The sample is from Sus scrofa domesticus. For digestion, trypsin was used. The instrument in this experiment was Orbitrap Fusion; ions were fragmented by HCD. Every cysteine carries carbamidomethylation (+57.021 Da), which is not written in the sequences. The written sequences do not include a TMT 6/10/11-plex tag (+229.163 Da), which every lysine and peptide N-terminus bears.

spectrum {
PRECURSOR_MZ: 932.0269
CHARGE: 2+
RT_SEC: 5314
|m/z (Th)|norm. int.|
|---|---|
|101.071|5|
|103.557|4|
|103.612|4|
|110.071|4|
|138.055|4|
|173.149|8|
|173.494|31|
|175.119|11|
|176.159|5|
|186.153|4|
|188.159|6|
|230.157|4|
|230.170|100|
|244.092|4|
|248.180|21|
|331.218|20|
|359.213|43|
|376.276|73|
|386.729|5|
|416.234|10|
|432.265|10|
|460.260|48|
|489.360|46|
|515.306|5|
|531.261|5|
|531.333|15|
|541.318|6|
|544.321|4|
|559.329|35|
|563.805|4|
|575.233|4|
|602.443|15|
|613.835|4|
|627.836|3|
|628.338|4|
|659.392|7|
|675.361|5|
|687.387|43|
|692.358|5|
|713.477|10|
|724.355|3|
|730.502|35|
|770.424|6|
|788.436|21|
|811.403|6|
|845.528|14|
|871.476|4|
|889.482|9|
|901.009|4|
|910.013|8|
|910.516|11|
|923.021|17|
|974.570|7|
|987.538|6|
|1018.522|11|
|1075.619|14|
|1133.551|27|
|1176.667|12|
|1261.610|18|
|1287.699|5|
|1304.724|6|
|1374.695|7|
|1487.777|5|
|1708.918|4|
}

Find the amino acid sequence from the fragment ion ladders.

A neutral mass of 1862.039 Da follows from the precursor at m/z 932.0269 with charge 2+.

The y-ion series, read from the C-terminus, with a start of 19.018 (water plus a proton):
y1 376.276: +357.258 = K(+229.16)
y2 489.360: +113.084 = L/I
y3 602.443: +113.083 = L/I
y4 730.502: +128.059 = Q
y5 845.528: +115.026 = D
y6 974.570: +129.042 = E
y7 1075.619: +101.049 = T
y8 1176.667: +101.048 = T
y9 1304.724: +128.057 = Q
What remains between the final y ion and the whole peptide (MH+)? 558.32 = residues not identified by this step

b series, read from the N-terminus, beginning at a proton (1.007):
b1 359.213: +358.206 = E with the terminal +229.16
b2 460.260: +101.047 = T
b3 559.329: +99.069 = V
b4 687.387: +128.058 = Q
b5 788.436: +101.049 = T
b6 889.482: +101.046 = T
b7 1018.522: +129.040 = E
b8 1133.551: +115.029 = D
b9 1261.610: +128.059 = Q
b10 1374.695: +113.085 = L/I
b11 1487.777: +113.082 = L/I
The last b ion falls 357.26 short of MH+ minus water, which corresponds to K(+229.16)

Peptide matched to the spectrum: ETVQTTEDQILK, computed mass 1862.040 Da. Note that the steps do not separate L from I.

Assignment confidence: 99%
Explained peaks: 230.170 -> cleaved tag, 376.276 -> y1, 460.260 -> b2, 489.360 -> y2, 359.213 -> b1, 687.387 -> b4, 559.329 -> b3, 730.502 -> y4, 1133.551 -> b8, 788.436 -> b5, 331.218 -> a1, 1261.610 -> b9, 923.021 -> parent-H2O 2+, 531.333 -> a3, 602.443 -> y3, 845.528 -> y5, 1075.619 -> y7, 1176.667 -> y8, 1018.522 -> b7, 432.265 -> a2, 713.477 -> y4-NH3, 889.482 -> b6, 974.570 -> y6, 659.392 -> a4, 1374.695 -> b10, 1304.724 -> y9, 770.424 -> b5-H2O, 541.318 -> b3-H2O, 101.071 -> imm. Q, 1287.699 -> y9-NH3, 1487.777 -> b11, 244.092 -> internal DQ, 871.476 -> b6-H2O